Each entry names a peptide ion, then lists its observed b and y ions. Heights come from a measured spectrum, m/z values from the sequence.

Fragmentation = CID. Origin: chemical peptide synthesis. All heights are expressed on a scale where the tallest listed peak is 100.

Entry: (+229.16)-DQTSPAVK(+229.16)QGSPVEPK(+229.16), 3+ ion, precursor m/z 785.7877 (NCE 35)
{345.20, 12} (b1+)
{376.28, 6} (y1+)
{473.26, 84} (b2+)
{574.30, 6} (b3+)
{602.37, 9} (y3+)
{643.38, 36} (b8++)
{661.34, 17} (b4+)
{701.44, 3} (y4+)
{707.41, 31} (b9++)
{714.43, 12} (y9++)
{735.92, 27} (b10++)
{758.39, 4} (b5+)
{763.97, 9} (y10++)
{779.44, 9} (b11++)
{798.49, 26} (y5+)
{799.49, 10} (y11++)
{827.96, 3} (b12++)
{829.43, 7} (b6+)
{848.01, 29} (y12++)
{877.50, 21} (b13++)
{885.52, 9} (y6+)
{891.53, 10} (y13++)
{928.49, 20} (b7+)
{942.55, 100} (y7+)
{990.54, 2} (b15++)
{1006.08, 18} (y15++)
{1070.60, 5} (y8+)
{1285.75, 1} (b8+)
{1413.81, 1} (b9+)
{1557.86, 1} (b11+)
{1883.03, 2} (b14+)

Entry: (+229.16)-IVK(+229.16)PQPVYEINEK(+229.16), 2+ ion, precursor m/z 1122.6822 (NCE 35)
{343.25, 8} (b1+)
{376.28, 21} (y1+)
{442.32, 8} (b2+)
{505.32, 10} (y2+)
{512.78, 2} (y6++)
{562.31, 2} (y7++)
{610.84, 1} (y8++)
{619.36, 21} (y3+)
{692.44, 5} (b8++)
{732.45, 29} (y4+)
{756.96, 13} (b9++)
{799.58, 84} (b3+)
{813.51, 4} (b10++)
{861.49, 14} (y5+)
{896.63, 2} (b4+)
{902.02, 24} (y11++)
{935.05, 12} (b12++)
{951.56, 41} (y12++)
{1024.55, 44} (y6+)
{1220.81, 42} (b7+)
{1348.73, 2} (y9+)
{1383.88, 6} (b8+)
{1445.78, 100} (y10+)
{1512.92, 13} (b9+)
{1626.00, 7} (b10+)
{1740.05, 6} (b11+)
{1803.04, 11} (y11+)
{1869.09, 8} (b12+)
{1902.11, 8} (y12+)

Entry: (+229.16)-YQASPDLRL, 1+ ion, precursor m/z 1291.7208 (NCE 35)
{393.23, 6} (b1+)
{401.29, 50} (y3+)
{521.29, 16} (b2+)
{592.33, 19} (b3+)
{613.37, 5} (y5+)
{679.36, 31} (b4+)
{700.40, 4} (y6+)
{771.44, 3} (y7+)
{776.41, 3} (b5+)
{891.44, 100} (b6+)
{899.49, 5} (y8+)
{1004.53, 13} (b7+)
{1160.63, 9} (b8+)

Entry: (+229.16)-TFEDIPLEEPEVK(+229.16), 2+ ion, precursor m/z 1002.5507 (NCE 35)
{331.22, 2} (b1+)
{376.28, 8} (y1+)
{475.34, 9} (y2+)
{478.29, 3} (b2+)
{604.39, 1} (y3+)
{607.33, 7} (b3+)
{701.44, 41} (y4+)
{722.36, 100} (b4+)
{830.48, 11} (y5+)
{835.44, 46} (b5+)
{932.49, 2} (b6+)
{959.52, 6} (y6+)
{1045.58, 4} (b7+)
{1072.61, 3} (y7+)
{1169.66, 66} (y8+)
{1174.62, 11} (b8+)
{1282.75, 28} (y9+)
{1303.66, 17} (b9+)
{1397.77, 5} (y10+)
{1526.82, 2} (y11+)
{1529.76, 3} (b11+)
{1628.83, 3} (b12+)
{1673.88, 2} (y12+)

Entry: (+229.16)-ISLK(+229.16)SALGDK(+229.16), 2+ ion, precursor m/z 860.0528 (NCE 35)
{343.25, 10} (b1+)
{376.28, 80} (y1+)
{430.29, 9} (b2+)
{491.30, 4} (y2+)
{494.33, 2} (b5++)
{529.85, 6} (b6++)
{543.37, 4} (b3+)
{548.32, 20} (y3+)
{586.39, 5} (b7++)
{588.87, 5} (y7++)
{614.91, 2} (b8++)
{645.41, 8} (y8++)
{661.41, 13} (y4+)
{672.42, 61} (b9++)
{688.93, 35} (y9++)
{732.45, 14} (y5+)
{819.48, 31} (y6+)
{900.63, 23} (b4+)
{987.66, 11} (b5+)
{1058.70, 18} (b6+)
{1171.78, 23} (b7+)
{1176.74, 14} (y7+)
{1228.80, 7} (b8+)
{1289.82, 5} (y8+)
{1343.83, 100} (b9+)
{1376.85, 27} (y9+)